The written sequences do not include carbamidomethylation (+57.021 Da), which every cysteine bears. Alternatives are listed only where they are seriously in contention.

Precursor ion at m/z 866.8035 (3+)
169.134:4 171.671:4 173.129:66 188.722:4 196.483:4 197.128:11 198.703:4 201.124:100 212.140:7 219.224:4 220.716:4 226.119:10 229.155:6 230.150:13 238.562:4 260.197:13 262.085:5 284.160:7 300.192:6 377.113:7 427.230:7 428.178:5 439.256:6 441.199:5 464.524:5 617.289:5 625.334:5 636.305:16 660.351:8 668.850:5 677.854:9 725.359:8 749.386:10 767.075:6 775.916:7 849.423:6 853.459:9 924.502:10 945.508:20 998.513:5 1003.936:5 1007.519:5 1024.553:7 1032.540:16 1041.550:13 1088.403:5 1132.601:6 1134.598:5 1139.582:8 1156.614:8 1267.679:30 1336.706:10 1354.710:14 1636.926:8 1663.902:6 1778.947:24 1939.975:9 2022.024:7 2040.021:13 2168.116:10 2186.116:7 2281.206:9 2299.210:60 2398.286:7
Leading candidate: SLVPQEVRDKATGGKSPVIDCTKL
Confidence in the match: highly likely, 90%
Modifications: only the fixed ones | Theoretical neutral mass: 2597.3847 Da | Cleavages seen: 7 of 23 | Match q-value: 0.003 | Source protein: Large ribosomal subunit protein uL15 (rpl-27a, Q9BKU5) | Residues: 80-103 | Species: Caenorhabditis elegans | Residues whose order the peaks leave open: S1-L2, P4-K15, P17-V18, D20-T22, K23-L24
Fragment matches: 201.124 = b2; 173.129 = a2; 2299.210 = y21; 945.508 = y8; 1032.540 = y9; 636.305 = y5; 230.150 = int. TK; 260.197 = y2; 197.128 = int. VP; 226.119 = int. PQ; 749.386 = y6; 2281.206 = y21-H2O; 725.359 = int. PQEVRD; 284.160 = int. SPV; 377.113 = int. DCT; 2398.286 = y22; 212.140 = int. TK-H2O; 767.075 = y21 3+; 300.192 = b3; 1007.519 = b9-NH3; 262.085 = int. CT; 169.134 = int. VP-CO

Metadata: Species sampled: Caenorhabditis elegans. Digestion protease: chymotrypsin.